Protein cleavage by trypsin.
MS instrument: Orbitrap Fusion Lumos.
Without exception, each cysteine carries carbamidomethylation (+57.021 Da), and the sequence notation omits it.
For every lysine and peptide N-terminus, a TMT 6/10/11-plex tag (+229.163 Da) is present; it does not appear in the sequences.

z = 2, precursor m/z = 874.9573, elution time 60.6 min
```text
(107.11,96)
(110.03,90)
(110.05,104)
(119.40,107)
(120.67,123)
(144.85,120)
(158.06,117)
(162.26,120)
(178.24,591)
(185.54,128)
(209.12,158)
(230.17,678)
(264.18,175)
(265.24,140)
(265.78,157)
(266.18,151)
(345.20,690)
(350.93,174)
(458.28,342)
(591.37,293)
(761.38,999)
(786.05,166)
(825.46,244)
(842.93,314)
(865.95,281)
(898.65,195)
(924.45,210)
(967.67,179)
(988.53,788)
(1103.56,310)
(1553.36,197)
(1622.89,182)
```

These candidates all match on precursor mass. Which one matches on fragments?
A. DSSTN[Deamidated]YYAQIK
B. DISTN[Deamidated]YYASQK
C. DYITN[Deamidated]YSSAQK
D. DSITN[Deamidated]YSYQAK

Select B (DISTN[Deamidated]YYASQK).

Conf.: 99%
Fragment annotation: 591.37 -> y3; 825.46 -> y5; 988.53 -> y6; 1103.56 -> y7; 345.20 -> b1; 458.28 -> b2; 761.38 -> b5; 924.45 -> b6; 865.95 -> precursor-H2O++; 230.17 -> intact tag